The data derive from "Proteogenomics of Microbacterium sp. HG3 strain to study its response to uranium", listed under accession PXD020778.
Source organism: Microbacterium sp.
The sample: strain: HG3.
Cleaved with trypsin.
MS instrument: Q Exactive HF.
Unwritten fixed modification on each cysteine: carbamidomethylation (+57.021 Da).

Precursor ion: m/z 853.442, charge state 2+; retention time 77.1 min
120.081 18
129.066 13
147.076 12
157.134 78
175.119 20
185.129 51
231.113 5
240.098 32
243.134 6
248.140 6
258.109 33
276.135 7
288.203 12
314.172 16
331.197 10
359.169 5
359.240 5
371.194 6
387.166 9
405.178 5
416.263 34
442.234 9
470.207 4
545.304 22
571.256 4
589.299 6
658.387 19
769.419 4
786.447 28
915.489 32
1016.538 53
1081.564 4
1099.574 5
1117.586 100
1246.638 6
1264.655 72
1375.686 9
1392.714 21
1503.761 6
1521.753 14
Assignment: AIEQFTTEQLEGALR, probability 99%
Modified residues: none
Elemental formula: C74H120N20O26
Calculated monoisotopic mass: 1704.8683 Da
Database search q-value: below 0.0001
Neutral mass: 1704.869 Da
Residues whose order the peaks leave open: A1-I2
Matched peaks: 175.119 y1; 288.203 y2; 359.240 y3; 416.263 y4; 545.304 y5; 658.387 y6; 786.447 y7; 915.489 y8; 1016.538 y9; 1117.586 y10; 1264.655 y11; 1392.714 y12; 1521.753 y13; 185.129 b2; 314.172 b3; 442.234 b4; 589.299 b5; 769.419 y7-NH3; 1099.574 y10-H2O; 1246.638 y11-H2O; 1375.686 y12-NH3; 157.134 a2; 129.066 int. GA; 240.098 int. EQ-H2O; 243.134 int. IE; 248.140 int. QF-CO; 258.109 int. EQ; 276.135 int. QF; 371.194 int. IEQ; 387.166 int. EQF-H2O; 405.178 int. EQF; 120.081 imm F